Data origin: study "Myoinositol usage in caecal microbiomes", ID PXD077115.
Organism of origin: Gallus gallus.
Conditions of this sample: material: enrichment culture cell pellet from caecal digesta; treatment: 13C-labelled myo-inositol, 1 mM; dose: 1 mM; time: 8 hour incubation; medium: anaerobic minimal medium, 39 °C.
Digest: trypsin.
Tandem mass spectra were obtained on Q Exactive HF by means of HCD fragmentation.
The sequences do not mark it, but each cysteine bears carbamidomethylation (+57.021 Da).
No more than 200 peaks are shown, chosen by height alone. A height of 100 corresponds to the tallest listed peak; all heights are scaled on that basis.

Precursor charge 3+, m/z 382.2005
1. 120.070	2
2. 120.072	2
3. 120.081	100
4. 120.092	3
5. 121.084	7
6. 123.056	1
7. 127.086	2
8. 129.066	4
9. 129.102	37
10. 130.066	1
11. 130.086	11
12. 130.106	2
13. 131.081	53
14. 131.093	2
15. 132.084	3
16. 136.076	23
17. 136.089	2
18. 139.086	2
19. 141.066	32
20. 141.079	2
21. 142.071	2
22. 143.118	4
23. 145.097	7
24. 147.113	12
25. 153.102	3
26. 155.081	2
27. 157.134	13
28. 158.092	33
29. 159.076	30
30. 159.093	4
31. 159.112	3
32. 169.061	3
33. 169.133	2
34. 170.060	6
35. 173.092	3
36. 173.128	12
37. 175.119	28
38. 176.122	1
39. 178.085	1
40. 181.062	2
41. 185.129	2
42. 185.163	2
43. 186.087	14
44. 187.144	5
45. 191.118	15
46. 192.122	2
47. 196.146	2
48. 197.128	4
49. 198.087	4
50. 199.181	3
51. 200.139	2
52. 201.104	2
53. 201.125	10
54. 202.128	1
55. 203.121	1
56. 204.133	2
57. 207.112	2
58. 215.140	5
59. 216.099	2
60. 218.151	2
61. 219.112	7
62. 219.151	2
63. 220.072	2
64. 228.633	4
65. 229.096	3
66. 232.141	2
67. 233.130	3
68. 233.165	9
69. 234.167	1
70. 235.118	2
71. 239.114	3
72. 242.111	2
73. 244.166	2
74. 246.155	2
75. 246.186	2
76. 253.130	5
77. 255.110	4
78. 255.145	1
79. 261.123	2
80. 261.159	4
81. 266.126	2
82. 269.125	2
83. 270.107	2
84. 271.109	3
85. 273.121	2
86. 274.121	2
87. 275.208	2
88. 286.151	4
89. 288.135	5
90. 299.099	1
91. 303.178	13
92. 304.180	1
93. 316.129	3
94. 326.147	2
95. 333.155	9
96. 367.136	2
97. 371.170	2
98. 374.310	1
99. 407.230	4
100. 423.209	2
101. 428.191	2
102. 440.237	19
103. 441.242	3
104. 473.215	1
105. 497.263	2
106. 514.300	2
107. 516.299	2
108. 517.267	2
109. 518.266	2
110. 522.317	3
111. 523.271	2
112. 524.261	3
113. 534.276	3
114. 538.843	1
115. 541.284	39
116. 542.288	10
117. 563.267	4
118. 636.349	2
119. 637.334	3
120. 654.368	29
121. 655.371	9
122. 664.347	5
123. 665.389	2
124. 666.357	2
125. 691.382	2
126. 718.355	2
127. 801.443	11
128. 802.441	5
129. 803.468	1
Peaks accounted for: 120.081: immonium F, 121.084: immonium F M+1, 131.081: a2, 132.084: a2 M+1, 141.066: b2-H2O, 142.071: b2-H2O M+1, 158.092: y1-NH3, 159.076: b2, 175.119: y1, 176.122: y1 M+1, 186.087: internal-NA, 187.144: internal-LT-CO, 191.118: internal-AF-CO, 192.122: internal-AF-CO M+1, 197.128: internal-LT-H2O, 198.087: internal-TN-H2O, 215.140: internal-LT, 216.099: internal-TN, 219.112: internal-AF, 233.165: internal-FL-CO, 234.167: internal-FL-CO M+1, 239.114: internal-TH, 255.110: b3-H2O, 261.159: internal-FL, 266.126: internal-HQ, 273.121: b3, 286.151: y2-NH3, 303.178: y2, 304.180: y2 M+1, 326.147: b4-H2O, 333.155: internal-NAF, 423.209: y3-NH3, 440.237: y3, 441.242: y3 M+1, 473.215: b5-H2O, 523.271: y4-H2O, 524.261: y4-NH3, 541.284: y4, 542.288: y4 M+1, 654.368: y5, 655.371: y5 M+1, 801.443: y6, 802.441: y6 M+1
Best match: GTNAFLTHQR (almost certain)
Modified residues: none
Calculated mass: 1143.5785 Da
Intensity explained: 63%
Backbone bonds with an ion: 8 of 9
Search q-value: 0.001
Source protein: Metalloendopeptidase (MEP1B, A0A8V0XBQ7)
Position in protein: 569-578
Observed mass: 1143.580 Da